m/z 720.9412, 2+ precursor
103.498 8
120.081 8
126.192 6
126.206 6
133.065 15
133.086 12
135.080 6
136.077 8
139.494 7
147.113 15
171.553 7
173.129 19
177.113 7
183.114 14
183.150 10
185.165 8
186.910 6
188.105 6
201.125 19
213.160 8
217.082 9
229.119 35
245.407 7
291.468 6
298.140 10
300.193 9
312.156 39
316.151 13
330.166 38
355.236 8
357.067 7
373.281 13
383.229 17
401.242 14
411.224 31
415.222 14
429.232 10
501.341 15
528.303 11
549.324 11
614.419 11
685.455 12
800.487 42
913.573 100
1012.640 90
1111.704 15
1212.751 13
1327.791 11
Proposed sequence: IDTVVLDALQLLK - 0.99
Mods: none | Chemical formula: C66H117N15O20 | Monoisotopic mass: 1439.8599 Da | Precursor mass error: +5.5 ppm | Matched intensity: 76% | Bonds covered: 11 of 12 | Source protein: Adenylyl cyclase-associated protein (SRV2, P17555)
Fragment matches: 147.11 (y1) | 185.17 (int. VL-CO) | 201.13 (a2) | 213.16 (int. VL) | 217.08 (int. DT) | 229.12 (b2) | 298.14 (int. DTV-H2O) | 300.19 (int. TVV) | 312.16 (b3-H2O) | 316.15 (int. DTV) | 330.17 (b3) | 355.24 (int. LQL) | 373.28 (y3) | 401.24 (a4) | 411.22 (b4-H2O) | 415.22 (int. DTVV) | 429.23 (b4) | 501.34 (y4) | 528.30 (b5) | 614.42 (y5) | 685.46 (y6) | 800.49 (y7) | 913.57 (y8) | 1012.64 (y9) | 1111.70 (y10) | 1212.75 (y11) | 1327.79 (y12)

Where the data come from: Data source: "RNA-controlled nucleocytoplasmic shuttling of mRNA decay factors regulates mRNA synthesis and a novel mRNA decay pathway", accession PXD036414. The sample analysed here came from Saccharomyces cerevisiae. Sample conditions: treatment: anti-FLAG pull-down (bait Xrn1-FLAG); extract: SDS-PAGE in-gel tryptic digest. Proteins were digested with trypsin. Spectra from Q Exactive, fragmentation method HCD.